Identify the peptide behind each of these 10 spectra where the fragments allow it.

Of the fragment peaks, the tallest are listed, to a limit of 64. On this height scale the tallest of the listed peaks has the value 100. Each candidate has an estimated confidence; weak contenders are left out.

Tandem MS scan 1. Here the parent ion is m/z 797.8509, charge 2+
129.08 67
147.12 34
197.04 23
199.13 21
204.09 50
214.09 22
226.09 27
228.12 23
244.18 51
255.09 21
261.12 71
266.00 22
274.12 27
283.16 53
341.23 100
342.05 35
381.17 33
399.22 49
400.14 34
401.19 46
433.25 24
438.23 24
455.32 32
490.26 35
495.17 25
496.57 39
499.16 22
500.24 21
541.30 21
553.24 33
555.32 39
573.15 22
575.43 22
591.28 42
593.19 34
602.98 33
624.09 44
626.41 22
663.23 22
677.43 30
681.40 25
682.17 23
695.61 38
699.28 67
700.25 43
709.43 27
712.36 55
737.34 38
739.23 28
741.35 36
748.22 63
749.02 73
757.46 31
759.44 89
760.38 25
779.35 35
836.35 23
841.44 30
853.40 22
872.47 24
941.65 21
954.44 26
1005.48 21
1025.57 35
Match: GRS[+79.9663]PDELPATGGDGGK selected as M+1 0.99
Mods: phosphorylation on S3
Share of listed intensity explained: 33%
Ion assignments:
129.08 67 y1-H2O
147.12 34 y1
197.04 23 b2-NH3
199.13 21 ?
204.09 50 y2
214.09 22 b2
226.09 27 ?
228.12 23 ?
244.18 51 ?
255.09 21 ?
261.12 71 y3
266.00 22 ?
274.12 27 ?
283.16 53 b3-H3PO4
341.23 100 ?
342.05 35 ?
381.17 33 b3
399.22 49 ?
400.14 34 ?
401.19 46 ?
433.25 24 y5
438.23 24 ?
455.32 32 ?
490.26 35 y6
495.17 25 b5-H3PO4
496.57 39 ?
499.16 22 ?
500.24 21 ?
541.30 21 ?
553.24 33 ?
555.32 39 ?
573.15 22 ?
575.43 22 ?
591.28 42 y7
593.19 34 b5
602.98 33 ?
624.09 44 ?
626.41 22 ?
663.23 22 ?
677.43 30 ?
681.40 25 ?
682.17 23 ?
695.61 38 ?
699.28 67 ?
700.25 43 ?
709.43 27 ?
712.36 55 ?
737.34 38 b7-H3PO4
739.23 28 ?
741.35 36 ?
748.22 63 parent-H3PO4++
749.02 73 ?
757.46 31 ?
759.44 89 y9
760.38 25 y9 iso1
779.35 35 ?
836.35 23 ?
841.44 30 ?
853.40 22 ?
872.47 24 y10
941.65 21 ?
954.44 26 ?
1005.48 21 ?
1025.57 35 ?

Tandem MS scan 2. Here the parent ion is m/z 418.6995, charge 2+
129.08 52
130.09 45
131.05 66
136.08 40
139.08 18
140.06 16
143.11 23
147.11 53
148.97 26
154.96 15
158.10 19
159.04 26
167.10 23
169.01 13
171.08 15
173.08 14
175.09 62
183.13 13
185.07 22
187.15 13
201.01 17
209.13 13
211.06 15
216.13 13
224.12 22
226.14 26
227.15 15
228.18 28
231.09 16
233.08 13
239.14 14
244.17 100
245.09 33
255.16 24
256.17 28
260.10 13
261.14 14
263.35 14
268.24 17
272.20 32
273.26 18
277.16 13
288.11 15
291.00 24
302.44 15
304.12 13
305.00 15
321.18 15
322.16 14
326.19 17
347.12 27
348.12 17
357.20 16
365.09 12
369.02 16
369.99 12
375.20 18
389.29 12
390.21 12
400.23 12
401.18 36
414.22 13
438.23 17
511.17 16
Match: SAS[+79.9663]PGLPK 0.90 / S[+79.9663]ASPGLPK 0.10
Too few site-determining ions to place the modification firmly.
Mods: phosphorylation on S3
Share of listed intensity explained: 26%
Ion assignments, assuming the first:
129.08 52 y1-H2O
130.09 45 ?
131.05 66 a2
136.08 40 ?
139.08 18 ?
140.06 16 ?
143.11 23 ?
147.11 53 y1
148.97 26 ?
154.96 15 ?
158.10 19 ?
159.04 26 b2
167.10 23 ?
169.01 13 ?
171.08 15 ?
173.08 14 ?
175.09 62 ?
183.13 13 ?
185.07 22 ?
187.15 13 ?
201.01 17 ?
209.13 13 ?
211.06 15 ?
216.13 13 ?
224.12 22 ?
226.14 26 ?
227.15 15 ?
228.18 28 b3-H3PO4
231.09 16 ?
233.08 13 ?
239.14 14 ?
244.17 100 y2
245.09 33 ?
255.16 24 ?
256.17 28 ?
260.10 13 ?
261.14 14 ?
263.35 14 ?
268.24 17 ?
272.20 32 ?
273.26 18 ?
277.16 13 ?
288.11 15 ?
291.00 24 ?
302.44 15 ?
304.12 13 ?
305.00 15 ?
321.18 15 ?
322.16 14 ?
326.19 17 ?
347.12 27 ?
348.12 17 ?
357.20 16 y3
365.09 12 ?
369.02 16 ?
369.99 12 ?
375.20 18 ?
389.29 12 ?
390.21 12 ?
400.23 12 ?
401.18 36 ?
414.22 13 y4
438.23 17 ?
511.17 16 y5

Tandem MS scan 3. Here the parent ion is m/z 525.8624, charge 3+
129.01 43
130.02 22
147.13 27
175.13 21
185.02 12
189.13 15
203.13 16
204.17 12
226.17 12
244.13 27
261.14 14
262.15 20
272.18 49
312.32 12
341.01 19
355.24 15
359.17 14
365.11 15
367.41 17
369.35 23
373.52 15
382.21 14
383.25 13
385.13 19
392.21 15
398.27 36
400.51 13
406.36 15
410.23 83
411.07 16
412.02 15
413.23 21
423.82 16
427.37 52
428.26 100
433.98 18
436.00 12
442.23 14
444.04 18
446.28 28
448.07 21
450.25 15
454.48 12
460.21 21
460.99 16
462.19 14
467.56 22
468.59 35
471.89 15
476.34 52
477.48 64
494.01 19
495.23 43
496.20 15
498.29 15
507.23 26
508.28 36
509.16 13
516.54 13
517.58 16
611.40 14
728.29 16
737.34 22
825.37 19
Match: [+42.0106]-TKSS[+79.9663]AAAAIGS[+79.9663]DS[+79.9663]K 0.75 / [+42.0106]-TKS[+79.9663]SAAAAIGS[+79.9663]DS[+79.9663]K 0.20
Too few site-determining ions to place the modification firmly.
Ion assignments, assuming the first:
129.01 43 y1-H2O
130.02 22 ?
147.13 27 y1
175.13 21 ?
185.02 12 ?
189.13 15 ?
203.13 16 ?
204.17 12 ?
226.17 12 ?
244.13 27 a2
261.14 14 ?
262.15 20 ?
272.18 49 b2
312.32 12 ?
341.01 19 ?
355.24 15 ?
359.17 14 b3
365.11 15 ?
367.41 17 ?
369.35 23 ?
373.52 15 ?
382.21 14 ?
383.25 13 ?
385.13 19 ?
392.21 15 ?
398.27 36 ?
400.51 13 ?
406.36 15 ?
410.23 83 ?
411.07 16 ?
412.02 15 ?
413.23 21 b9-H3PO4++
423.82 16 ?
427.37 52 ?
428.26 100 b4-H3PO4
433.98 18 ?
436.00 12 ?
442.23 14 ?
444.04 18 ?
446.28 28 ?
448.07 21 ?
450.25 15 ?
454.48 12 ?
460.21 21 ?
460.99 16 ?
462.19 14 ?
467.56 22 ?
468.59 35 ?
471.89 15 ?
476.34 52 ?
477.48 64 ?
494.01 19 ?
495.23 43 ?
496.20 15 ?
498.29 15 ?
507.23 26 ?
508.28 36 b4-H2O
509.16 13 b4-H2O iso1
516.54 13 ?
517.58 16 ?
611.40 14 ?
728.29 16 ?
737.34 22 ?
825.37 19 ?

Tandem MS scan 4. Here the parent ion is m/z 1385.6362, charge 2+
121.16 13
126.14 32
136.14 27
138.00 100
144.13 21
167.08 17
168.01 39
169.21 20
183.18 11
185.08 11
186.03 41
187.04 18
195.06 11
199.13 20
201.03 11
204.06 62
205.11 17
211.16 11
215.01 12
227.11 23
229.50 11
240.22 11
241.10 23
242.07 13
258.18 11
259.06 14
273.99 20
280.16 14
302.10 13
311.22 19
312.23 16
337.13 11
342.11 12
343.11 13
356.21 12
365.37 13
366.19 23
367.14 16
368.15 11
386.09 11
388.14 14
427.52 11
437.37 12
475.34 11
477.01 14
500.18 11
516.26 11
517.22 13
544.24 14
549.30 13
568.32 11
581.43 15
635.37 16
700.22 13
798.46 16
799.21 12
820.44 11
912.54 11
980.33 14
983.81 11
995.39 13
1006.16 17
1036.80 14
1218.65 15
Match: no reliable match

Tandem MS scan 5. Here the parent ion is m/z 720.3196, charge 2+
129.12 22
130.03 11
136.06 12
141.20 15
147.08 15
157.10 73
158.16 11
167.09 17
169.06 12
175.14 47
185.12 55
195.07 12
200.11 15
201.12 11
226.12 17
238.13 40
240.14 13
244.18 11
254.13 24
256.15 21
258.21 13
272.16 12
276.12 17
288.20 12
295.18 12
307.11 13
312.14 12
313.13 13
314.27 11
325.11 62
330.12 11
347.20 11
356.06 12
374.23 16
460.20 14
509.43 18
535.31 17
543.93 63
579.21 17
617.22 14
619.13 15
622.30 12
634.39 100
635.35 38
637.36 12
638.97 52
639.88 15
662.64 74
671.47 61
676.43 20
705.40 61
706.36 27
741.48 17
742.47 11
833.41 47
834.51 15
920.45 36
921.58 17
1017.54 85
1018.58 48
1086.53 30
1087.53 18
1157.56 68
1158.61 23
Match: no confident match

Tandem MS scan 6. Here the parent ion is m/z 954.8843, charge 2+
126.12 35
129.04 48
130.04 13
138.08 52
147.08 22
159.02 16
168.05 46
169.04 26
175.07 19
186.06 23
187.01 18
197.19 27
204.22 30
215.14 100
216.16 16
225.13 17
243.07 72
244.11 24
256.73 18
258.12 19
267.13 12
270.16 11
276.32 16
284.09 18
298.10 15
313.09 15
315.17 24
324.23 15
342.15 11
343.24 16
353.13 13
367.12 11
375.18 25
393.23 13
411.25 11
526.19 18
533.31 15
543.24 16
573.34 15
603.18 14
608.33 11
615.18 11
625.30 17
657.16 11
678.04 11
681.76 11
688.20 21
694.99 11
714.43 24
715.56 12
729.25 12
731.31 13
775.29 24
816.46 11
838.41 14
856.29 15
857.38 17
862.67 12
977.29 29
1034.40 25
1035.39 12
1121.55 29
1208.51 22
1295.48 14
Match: ELVSSSSSGSDSDS[+79.9663]EVEK 0.80 / ELVSSSSSGSDS[+79.9663]DSEVEK 0.15
Too few site-determining ions to place the modification firmly.
Ion assignments, assuming the first:
126.12 35 ?
129.04 48 y1-H2O
130.04 13 ?
138.08 52 ?
147.08 22 y1
159.02 16 ?
168.05 46 ?
169.04 26 ?
175.07 19 ?
186.06 23 ?
187.01 18 ?
197.19 27 ?
204.22 30 ?
215.14 100 a2
216.16 16 ?
225.13 17 b2-H2O
243.07 72 b2
244.11 24 ?
256.73 18 ?
258.12 19 y2-H2O
267.13 12 ?
270.16 11 ?
276.32 16 y2
284.09 18 ?
298.10 15 ?
313.09 15 ?
315.17 24 ?
324.23 15 b3-H2O
342.15 11 b3
343.24 16 ?
353.13 13 ?
367.12 11 ?
375.18 25 y3
393.23 13 ?
411.25 11 b4-H2O
526.19 18 ?
533.31 15 ?
543.24 16 ?
573.34 15 y5-H3PO4
603.18 14 b6
608.33 11 ?
615.18 11 ?
625.30 17 ?
657.16 11 ?
678.04 11 ?
681.76 11 ?
688.20 21 y6-H3PO4
694.99 11 ?
714.43 24 ?
715.56 12 ?
729.25 12 ?
731.31 13 ?
775.29 24 y7-H3PO4
816.46 11 b9-H2O
838.41 14 ?
856.29 15 y7-NH3
857.38 17 ?
862.67 12 ?
977.29 29 y9-H3PO4
1034.40 25 y10-H3PO4
1035.39 12 y10-H3PO4 iso1
1121.55 29 y11-H3PO4
1208.51 22 y12-H3PO4
1295.48 14 y13-H3PO4

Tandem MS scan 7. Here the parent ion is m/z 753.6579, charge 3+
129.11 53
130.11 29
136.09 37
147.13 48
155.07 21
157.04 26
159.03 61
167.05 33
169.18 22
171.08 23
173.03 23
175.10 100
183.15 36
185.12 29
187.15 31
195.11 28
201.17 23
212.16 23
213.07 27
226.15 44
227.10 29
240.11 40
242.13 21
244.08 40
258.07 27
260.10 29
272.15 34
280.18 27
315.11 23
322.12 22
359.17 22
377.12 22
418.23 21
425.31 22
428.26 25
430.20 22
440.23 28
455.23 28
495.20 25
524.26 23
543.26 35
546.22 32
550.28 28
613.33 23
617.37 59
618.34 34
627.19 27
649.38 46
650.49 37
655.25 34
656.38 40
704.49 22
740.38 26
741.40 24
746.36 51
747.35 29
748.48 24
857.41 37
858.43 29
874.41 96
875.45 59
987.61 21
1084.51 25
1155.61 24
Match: ASVGDSSQEFS[+79.9663]PIQEAQQDR 0.70 / ASVGDSS[+79.9663]QEFSPIQEAQQDR 0.15 / ASVGDS[+79.9663]SQEFSPIQEAQQDR 0.10
Too few site-determining ions to place the modification firmly.
Ion assignments, assuming the first:
129.11 53 ?
130.11 29 ?
136.09 37 ?
147.13 48 ?
155.07 21 ?
157.04 26 y1-H2O
159.03 61 b2
167.05 33 ?
169.18 22 ?
171.08 23 ?
173.03 23 ?
175.10 100 y1
183.15 36 ?
185.12 29 ?
187.15 31 ?
195.11 28 ?
201.17 23 ?
212.16 23 ?
213.07 27 ?
226.15 44 ?
227.10 29 ?
240.11 40 b3-H2O
242.13 21 ?
244.08 40 ?
258.07 27 b3
260.10 29 ?
272.15 34 ?
280.18 27 ?
315.11 23 b4
322.12 22 ?
359.17 22 ?
377.12 22 ?
418.23 21 y3
425.31 22 ?
428.26 25 ?
430.20 22 b5
440.23 28 ?
455.23 28 ?
495.20 25 ?
524.26 23 ?
543.26 35 ?
546.22 32 y4
550.28 28 ?
613.33 23 ?
617.37 59 y5
618.34 34 ?
627.19 27 ?
649.38 46 ?
650.49 37 ?
655.25 34 ?
656.38 40 ?
704.49 22 ?
740.38 26 ?
741.40 24 ?
746.36 51 y6
747.35 29 y6 iso1
748.48 24 ?
857.41 37 b16++
858.43 29 ?
874.41 96 y7
875.45 59 y7 iso1
987.61 21 y8
1084.51 25 y9
1155.61 24 ?

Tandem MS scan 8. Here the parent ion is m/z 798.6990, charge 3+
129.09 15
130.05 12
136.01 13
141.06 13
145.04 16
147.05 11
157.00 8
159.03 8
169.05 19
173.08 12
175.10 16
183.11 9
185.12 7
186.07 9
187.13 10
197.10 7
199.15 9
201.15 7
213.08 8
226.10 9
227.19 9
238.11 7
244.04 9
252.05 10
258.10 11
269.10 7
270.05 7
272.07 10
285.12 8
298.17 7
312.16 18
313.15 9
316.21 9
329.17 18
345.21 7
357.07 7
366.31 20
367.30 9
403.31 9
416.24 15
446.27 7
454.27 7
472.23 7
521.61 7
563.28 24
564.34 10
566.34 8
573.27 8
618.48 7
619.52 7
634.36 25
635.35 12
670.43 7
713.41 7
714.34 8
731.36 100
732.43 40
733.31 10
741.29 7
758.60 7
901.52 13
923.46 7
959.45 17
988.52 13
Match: TANSS[+79.9663]PVHFAEGQSGLPAFSPGR 0.70 / TANS[+79.9663]SPVHFAEGQSGLPAFSPGR 0.20
Too few site-determining ions to place the modification firmly.
Ion assignments, assuming the first:
129.09 15 ?
130.05 12 ?
136.01 13 ?
141.06 13 ?
145.04 16 a2
147.05 11 ?
157.00 8 ?
159.03 8 ?
169.05 19 ?
173.08 12 b2
175.10 16 y1
183.11 9 ?
185.12 7 ?
186.07 9 ?
187.13 10 ?
197.10 7 ?
199.15 9 ?
201.15 7 ?
213.08 8 ?
226.10 9 ?
227.19 9 ?
238.11 7 ?
244.04 9 ?
252.05 10 ?
258.10 11 ?
269.10 7 b3-H2O
270.05 7 b3-NH3
272.07 10 ?
285.12 8 ?
298.17 7 ?
312.16 18 y3-NH3
313.15 9 ?
316.21 9 ?
329.17 18 y3
345.21 7 ?
357.07 7 ?
366.31 20 y7++
367.30 9 ?
403.31 9 ?
416.24 15 y4
446.27 7 ?
454.27 7 ?
472.23 7 ?
521.61 7 ?
563.28 24 y5
564.34 10 y5 iso1
566.34 8 ?
573.27 8 ?
618.48 7 ?
619.52 7 ?
634.36 25 y6
635.35 12 y6 iso1
670.43 7 ?
713.41 7 y7-H2O
714.34 8 y7-NH3
731.36 100 y7
732.43 40 y7 iso1
733.31 10 ?
741.29 7 ?
758.60 7 ?
901.52 13 y9
923.46 7 b9-H3PO4
959.45 17 ?
988.52 13 y10

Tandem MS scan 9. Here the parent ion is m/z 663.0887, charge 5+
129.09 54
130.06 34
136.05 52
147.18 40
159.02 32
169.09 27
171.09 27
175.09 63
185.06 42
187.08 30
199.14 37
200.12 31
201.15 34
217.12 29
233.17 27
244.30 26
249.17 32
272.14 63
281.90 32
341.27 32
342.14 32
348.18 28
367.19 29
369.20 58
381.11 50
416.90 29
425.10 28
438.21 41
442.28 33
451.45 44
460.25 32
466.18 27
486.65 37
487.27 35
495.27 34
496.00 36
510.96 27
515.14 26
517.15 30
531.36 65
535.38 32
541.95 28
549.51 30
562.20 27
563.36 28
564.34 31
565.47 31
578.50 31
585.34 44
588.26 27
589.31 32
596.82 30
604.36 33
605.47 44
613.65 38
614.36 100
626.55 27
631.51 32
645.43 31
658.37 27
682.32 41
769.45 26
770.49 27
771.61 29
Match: unidentified

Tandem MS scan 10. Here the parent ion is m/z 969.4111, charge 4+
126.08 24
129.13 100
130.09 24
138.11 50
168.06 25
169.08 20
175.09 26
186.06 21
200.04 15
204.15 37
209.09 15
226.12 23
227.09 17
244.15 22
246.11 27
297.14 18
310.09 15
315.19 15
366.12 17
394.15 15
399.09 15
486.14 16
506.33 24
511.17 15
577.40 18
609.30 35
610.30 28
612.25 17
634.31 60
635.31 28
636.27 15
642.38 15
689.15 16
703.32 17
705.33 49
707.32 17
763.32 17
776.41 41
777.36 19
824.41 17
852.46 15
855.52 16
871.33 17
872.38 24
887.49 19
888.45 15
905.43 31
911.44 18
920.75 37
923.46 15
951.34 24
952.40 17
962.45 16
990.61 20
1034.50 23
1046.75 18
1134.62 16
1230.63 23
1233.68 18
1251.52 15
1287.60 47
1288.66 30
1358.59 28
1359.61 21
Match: no confident match

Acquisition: This sample is of Mus musculus origin. The experiment used Orbitrap Fusion Lumos as its mass spectrometer. Fragments were measured at unit resolution, so match them within 0.5 m/z.